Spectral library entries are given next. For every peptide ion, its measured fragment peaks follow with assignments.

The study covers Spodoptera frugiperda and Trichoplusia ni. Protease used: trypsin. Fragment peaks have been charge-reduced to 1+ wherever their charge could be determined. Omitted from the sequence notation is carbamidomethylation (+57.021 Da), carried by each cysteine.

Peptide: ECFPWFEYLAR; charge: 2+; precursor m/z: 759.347
110.072 / 0.110
115.087 / 0.024
120.081 / 0.815 immonium F
125.071 / 0.084
129.066 / 0.271
129.103 / 0.097
130.066 / 0.031
130.087 / 0.079
136.076 / 0.216 immonium Y
147.076 / 0.127
147.113 / 0.134
155.118 / 0.060
158.093 / 0.025 y1-NH3
159.091 / 0.065 immonium W
169.134 / 0.033
171.076 / 0.188
171.149 / 0.026
172.039 / 0.108
173.093 / 0.047
175.119 / 0.236 y1
181.061 / 0.064
183.056 / 0.044
183.113 / 0.029
183.150 / 0.031
197.129 / 0.065
199.071 / 0.088
201.123 / 0.030
203.121 / 0.093
215.139 / 0.035
217.134 / 0.039
219.080 / 0.510
225.098 / 0.024
227.104 / 0.026
231.116 / 0.080
233.095 / 0.035
233.165 / 0.076
235.108 / 0.024
243.135 / 0.028
244.074 / 0.094
245.129 / 0.038
246.128 / 0.025
246.156 / 0.051 y2
247.075 / 0.596
249.072 / 0.029
256.145 / 0.203
261.087 / 0.226
272.070 / 0.255 b2-H2O
277.118 / 0.052
284.140 / 0.191
290.081 / 0.327 b2
307.108 / 0.039
310.173 / 0.046
322.187 / 0.030
328.133 / 0.046
343.235 / 0.040
346.142 / 0.325
359.239 / 0.038 y3
360.158 / 0.048
374.175 / 0.044
376.116 / 0.038
387.206 / 0.050
391.165 / 0.037
407.233 / 0.041
419.137 / 0.041 b3-H2O
431.209 / 0.038 FPW internal
440.184 / 0.037 FEY internal
442.278 / 0.085
457.277 / 0.074
458.238 / 0.041
475.187 / 0.026
521.276 / 0.062
522.304 / 0.172 y4
538.199 / 0.029
541.273 / 0.057 y8 2+
541.782 / 0.037
555.362 / 0.033
558.339 / 0.040
560.250 / 0.069 PWFE internal
586.323 / 0.049
650.313 / 0.044
651.349 / 0.145 y5
668.445 / 0.081
721.400 / 0.026
723.314 / 0.033 PWFEY internal
733.388 / 0.172
797.385 / 0.080
798.413 / 0.469 y6
831.507 / 0.104
846.477 / 0.117
910.473 / 0.077
975.517 / 0.093
984.495 / 0.304 y7
1039.511 / 0.051
1055.597 / 0.026
1081.547 / 1.000 y8
1106.558 / 0.134
1170.554 / 0.047
1184.643 / 0.038
1228.621 / 0.168 y9
1347.700 / 0.040
Match confidence: 99%

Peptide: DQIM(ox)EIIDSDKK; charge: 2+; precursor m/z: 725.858
110.071 / 0.079
115.050 / 0.019
120.081 / 0.084
129.066 / 0.057
129.102 / 0.396 y1-H2O
130.086 / 0.081 y1-NH3
133.061 / 0.369
136.076 / 0.074
147.113 / 0.156 y1
169.097 / 0.016
169.133 / 0.021
175.119 / 0.070
180.102 / 0.124
181.060 / 0.020
183.113 / 0.020
183.149 / 0.015
184.072 / 0.021
185.056 / 0.022
185.091 / 0.017
197.128 / 0.050
199.071 / 0.020
199.180 / 0.023 II-CO internal
201.123 / 0.036 ID-CO internal
209.055 / 0.050
210.040 / 0.018
213.087 / 0.026
215.139 / 0.030 EI-CO internal
216.098 / 0.065 a2
226.082 / 0.101 b2-H2O
226.118 / 0.065
227.066 / 0.179 b2-NH3
227.176 / 0.018 II internal
229.117 / 0.029 ID internal
239.105 / 0.016
242.149 / 0.015 QI internal
243.133 / 0.023 EI internal
244.093 / 1.000 b2
244.127 / 0.041 DK internal
244.160 / 0.015
249.093 / 0.019
249.121 / 0.020
257.197 / 0.041 y2-H2O
261.127 / 0.079 IM(ox) internal
275.207 / 0.286 y2
277.085 / 0.136 M(ox)E internal
294.144 / 0.061
311.171 / 0.019
312.151 / 0.057
322.139 / 0.052
326.170 / 0.051
331.160 / 0.028 SDK internal
339.166 / 0.034 b3-H2O
340.147 / 0.018 b3-NH3
357.176 / 0.167 b3
362.174 / 0.022
372.157 / 0.050 IM(ox)E-H2O internal
390.169 / 0.183 IM(ox)E internal
390.233 / 0.038 y3
413.166 / 0.017
417.179 / 0.017
428.179 / 0.017
431.178 / 0.050 IDSD internal
439.257 / 0.026
446.188 / 0.028 DSDK internal
459.258 / 0.020 y4-H2O
469.174 / 0.036
475.261 / 0.019
477.266 / 0.200 y4
487.186 / 0.020 b4-NH3
501.201 / 0.019
503.252 / 0.041 IM(ox)EI internal
504.206 / 0.039 b4
541.264 / 0.018
544.262 / 0.018
559.272 / 0.026
574.278 / 0.033 y5-H2O
592.294 / 0.190 y5
598.217 / 0.027
604.320 / 0.020 y10 2+
618.272 / 0.019
633.254 / 0.047 b5
659.326 / 0.016
662.364 / 0.045
682.338 / 0.022 b6-CH4SO
687.367 / 0.032 y6-H2O
705.377 / 0.243 y6
746.337 / 0.015 b6
818.462 / 0.158 y7
820.326 / 0.015
929.494 / 0.068 y8-H2O
947.503 / 0.224 y8
1003.522 / 0.016
1012.525 / 0.034
1030.540 / 0.316 y9-CH4SO
1094.538 / 0.193 y9
1143.625 / 0.155 y10-CH4SO
1207.623 / 0.065 y10
1307.683 / 0.034
1318.661 / 0.018 y11-NH3
1386.706 / 0.019
Match confidence: 99%

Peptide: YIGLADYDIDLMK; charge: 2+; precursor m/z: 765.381
110.071 / 0.034
119.049 / 0.020
120.081 / 0.057
129.102 / 0.123 y1-H2O
130.086 / 0.078 y1-NH3
136.076 / 1.000 immonium Y
140.071 / 0.026
143.118 / 0.106 IG-CO internal
147.113 / 0.169 y1
157.133 / 0.019 LA-CO internal
169.133 / 0.025
171.113 / 0.108 IG internal
171.149 / 0.021
173.128 / 0.019
175.119 / 0.052
183.149 / 0.172
185.092 / 0.027
185.130 / 0.020 LA internal
185.165 / 0.285
187.071 / 0.025 AD internal
195.075 / 0.021
197.128 / 0.035
199.144 / 0.015
201.123 / 0.070 DI-CO internal
203.102 / 0.022
204.138 / 0.024
211.144 / 0.136
212.103 / 0.025
213.087 / 0.062
213.160 / 0.383
229.118 / 0.085 DI internal
231.097 / 0.028
242.150 / 0.062 GLA internal
249.160 / 0.961 a2
277.153 / 0.338 b2
279.097 / 0.063 DY internal
282.181 / 0.096
284.197 / 0.029 IGL internal
289.155 / 0.023
292.129 / 0.023
312.154 / 0.044
334.176 / 0.309 b3
342.037 / 0.019
342.202 / 0.036 IDL internal
344.144 / 0.058 DID internal
346.176 / 0.019
351.202 / 0.030
357.179 / 0.043 GLAD internal
357.249 / 0.149
391.238 / 0.113 y3
394.124 / 0.066 DYD internal
405.217 / 0.018
419.265 / 0.034
457.228 / 0.023 DIDL internal
459.249 / 0.016
464.287 / 0.015
465.161 / 0.074 ADYD internal
467.299 / 0.016
468.282 / 0.026
470.260 / 0.014
474.233 / 0.026
506.265 / 0.127 y4
507.207 / 0.071 DYDI internal
520.240 / 0.016
537.290 / 0.028
578.247 / 0.038
617.252 / 0.014
619.348 / 0.073 y5
620.365 / 0.020
622.235 / 0.050
627.346 / 0.015
635.267 / 0.041
648.373 / 0.030
693.272 / 0.058
702.383 / 0.016
703.334 / 0.014
734.376 / 0.046 y6
735.301 / 0.014
748.352 / 0.029
755.414 / 0.023
761.452 / 0.017
806.360 / 0.033
811.875 / 0.018
813.450 / 0.027
830.478 / 0.118
861.404 / 0.014
863.378 / 0.033
897.439 / 0.083 y7
901.517 / 0.109
976.475 / 0.015
1012.464 / 0.085 y8
1014.627 / 0.023
1015.599 / 0.016
1083.501 / 0.137 y9
1111.651 / 0.209
1160.625 / 0.015
1253.607 / 0.175 y11
1639.770 / 0.038
1738.825 / 0.014
1849.860 / 0.013
Match confidence: 99%

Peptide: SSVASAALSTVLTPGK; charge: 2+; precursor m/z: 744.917
110.072 / 0.254
120.081 / 0.479
129.066 / 0.043
129.102 / 0.236 y1-H2O
130.086 / 0.110 y1-NH3
131.082 / 0.050
133.043 / 0.041
136.076 / 0.270
141.102 / 0.047
143.118 / 0.069
145.061 / 0.053
147.076 / 0.043 a2
147.113 / 0.245 y1
155.081 / 0.079
156.077 / 0.063
157.061 / 0.052 b2-H2O
157.134 / 0.069
159.077 / 0.107
159.112 / 0.042
169.097 / 0.045
171.113 / 0.099
173.129 / 0.077
174.054 / 0.041
174.068 / 0.044
175.072 / 0.124 b2
175.119 / 0.158
183.056 / 0.055
183.113 / 0.045
185.093 / 0.051
185.129 / 0.041
185.165 / 0.099
186.124 / 0.046 y2-H2O
187.108 / 0.092 y2-NH3
197.129 / 0.067
199.071 / 0.072
199.108 / 0.043
199.181 / 0.074
200.139 / 0.132
201.123 / 0.100
204.135 / 0.164 y2
212.103 / 0.084 ASA-H2O internal
213.087 / 0.042
213.160 / 0.060
215.102 / 0.088
215.138 / 0.078
216.098 / 0.093
221.129 / 0.042
226.083 / 0.048
227.175 / 0.056
228.134 / 0.103
229.118 / 0.045
230.113 / 0.092 ASA internal
233.165 / 0.067
240.135 / 0.069
242.151 / 0.047
243.133 / 0.046
244.093 / 0.109
249.123 / 0.113
256.129 / 0.534 b3-H2O
269.125 / 0.123
272.172 / 0.157
274.141 / 0.177 b3
277.119 / 0.074
297.120 / 0.059
301.187 / 1.000 y3
327.164 / 0.073 b4-H2O
338.146 / 0.089
345.178 / 0.076 b4
356.157 / 0.115
384.148 / 0.052
384.226 / 0.044 y4-H2O
391.200 / 0.045
392.214 / 0.127
396.186 / 0.086
402.236 / 0.342 y4
414.192 / 0.045
451.229 / 0.105
467.228 / 0.062
469.242 / 0.100
485.235 / 0.071 b6-H2O
497.312 / 0.041 y5-H2O
507.238 / 0.061
515.320 / 0.067 y5
556.273 / 0.063 b7-H2O
569.272 / 0.046
612.341 / 0.042
677.347 / 0.235
715.439 / 0.044 y7
726.378 / 0.049
728.356 / 0.055
790.431 / 0.146
802.470 / 0.130 y8
903.517 / 0.076
915.552 / 0.096 y9
986.589 / 0.091 y10
1018.539 / 0.095
1057.625 / 0.056 y11
1089.580 / 0.094
1144.664 / 0.047 y12
1215.699 / 0.049 y13
Match confidence: 99%

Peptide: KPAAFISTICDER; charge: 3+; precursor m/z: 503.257
110.072 / 0.033
112.087 / 0.027 immonium R-NH3
115.087 / 0.023 AA-CO internal
116.071 / 0.050
120.081 / 0.228 immonium F
125.071 / 0.029
129.102 / 0.289
130.086 / 0.075
131.118 / 0.024
133.043 / 0.087 immonium C(cam)
136.076 / 0.184
141.066 / 0.052
141.102 / 0.048 PA-CO internal
143.082 / 0.037 AA internal
147.113 / 0.108
158.092 / 0.062 y1-NH3
161.092 / 0.030 ST-CO internal
169.061 / 0.054
169.097 / 0.094 PA internal
169.133 / 0.032
171.076 / 0.030 ST-H2O internal
175.119 / 0.373 y1
183.113 / 0.027 IS-H2O internal
183.149 / 0.021
185.165 / 0.276
186.087 / 0.050
186.123 / 0.038
187.144 / 0.139 TI-CO internal
189.087 / 0.031 ST internal
197.129 / 0.023 TI-H2O internal
200.139 / 0.069
201.124 / 0.034 IS internal
204.134 / 0.147
213.160 / 0.059
215.139 / 0.022 TI internal
219.113 / 0.025 AF internal
226.155 / 0.048 b2
233.165 / 0.038
238.155 / 0.058
240.099 / 0.036
240.134 / 0.211 PAA internal
242.186 / 0.025
263.139 / 0.474
265.118 / 0.078
276.065 / 0.062 CD internal
279.182 / 0.051 b3-H2O
286.151 / 0.040 y2-H2O
287.134 / 0.046 y2-NH3
290.148 / 0.058 AAF internal
297.192 / 0.051 b3
304.161 / 1.000 y2
317.218 / 0.079
359.208 / 0.141
368.157 / 0.070
368.228 / 0.111 b4
373.225 / 0.030
376.222 / 0.027
386.167 / 0.023
387.205 / 0.255 PAAF internal
405.107 / 0.032 CDE internal
407.266 / 0.037
419.188 / 0.144 y3
430.304 / 0.027
436.233 / 0.032
444.260 / 0.021
470.276 / 0.023
472.295 / 0.036
487.302 / 0.040 a5
498.273 / 0.030 b5-NH3
500.289 / 0.082 PAAFI internal
515.229 / 0.031
515.298 / 0.642 b5
533.234 / 0.029
562.193 / 0.089 y4-NH3
577.373 / 0.038
579.219 / 0.862 y4
584.307 / 0.048
600.387 / 0.056 a6
628.382 / 0.197 b6
692.303 / 0.320 y5
695.333 / 0.028
697.403 / 0.108 b7-H2O
712.360 / 0.056
715.409 / 0.066 b7
774.416 / 0.031
780.439 / 0.058
792.424 / 0.096
793.332 / 0.132
798.451 / 0.106 b8-H2O
816.461 / 0.113 b8
819.471 / 0.058
841.487 / 0.025
844.361 / 0.187
846.355 / 0.023
862.369 / 0.021 y7-H2O
865.533 / 0.033
880.381 / 0.193 y7
891.496 / 0.045
905.482 / 0.083
957.443 / 0.020
Match confidence: 99%

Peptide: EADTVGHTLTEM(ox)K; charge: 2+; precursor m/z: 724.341
110.072 / 0.273 immonium H
129.066 / 0.113
129.102 / 0.496 y1-H2O
130.086 / 0.221 y1-NH3
136.076 / 0.094
141.102 / 0.049
145.098 / 0.066
147.113 / 0.344 y1
155.082 / 0.116
159.077 / 0.052
169.098 / 0.057
171.077 / 0.287
173.056 / 0.056
173.092 / 0.225 a2
173.129 / 0.068
175.119 / 0.058
183.077 / 0.184 b2-H2O
185.092 / 0.070
187.071 / 0.111
189.087 / 0.377
195.091 / 0.064
199.071 / 0.149
201.087 / 0.083 b2
201.123 / 0.059
212.139 / 0.065
213.087 / 0.122
214.119 / 0.055
217.082 / 1.000
226.119 / 0.062
229.093 / 0.085
230.077 / 0.057
230.150 / 0.237 y2-CH4SO
231.098 / 0.109
239.106 / 0.124
241.082 / 0.135
245.077 / 0.186
259.093 / 0.168
262.141 / 0.285
279.101 / 0.131
288.119 / 0.123 a3
294.148 / 0.286 y2
298.104 / 0.188 b3-H2O
316.115 / 0.093 b3
328.115 / 0.125
328.162 / 0.117
341.183 / 0.095
342.131 / 0.077
346.124 / 0.264
359.192 / 0.050 y3-CH4SO
361.208 / 0.089
374.119 / 0.080
381.141 / 0.254
399.151 / 0.433 b4-H2O
405.181 / 0.049 y3-H2O
417.162 / 0.146 b4
452.220 / 0.054
457.155 / 0.049
460.241 / 0.100 y4-CH4SO
470.220 / 0.063
475.170 / 0.070
475.253 / 0.139
492.259 / 0.045
498.222 / 0.071 b5-H2O
524.239 / 0.107 y4
572.268 / 0.091
573.326 / 0.066 y5-CH4SO
579.245 / 0.050
589.294 / 0.289
621.303 / 0.070
637.326 / 0.072 y5
639.313 / 0.097
674.378 / 0.148 y6-CH4SO
688.363 / 0.259
692.336 / 0.110
710.306 / 0.072 b7
738.372 / 0.133 y6
793.330 / 0.052
811.430 / 0.086 y7-CH4SO
817.406 / 0.101
850.444 / 0.086
857.404 / 0.049
868.453 / 0.497 y8-CH4SO
874.427 / 0.468
906.433 / 0.078 b9-H2O
932.452 / 0.365 y8
967.519 / 0.144 y9-CH4SO
975.475 / 0.456
1007.479 / 0.075 b10-H2O
1031.522 / 0.062 y9
1068.573 / 0.067 y10-CH4SO
1086.515 / 0.056
1104.514 / 0.156
1132.572 / 0.053 y10
1136.524 / 0.090 b11-H2O
1233.556 / 0.067
1247.597 / 0.081 y11
1329.636 / 0.045
1365.659 / 0.233
1411.661 / 0.052
1429.666 / 0.094
Match confidence: 99%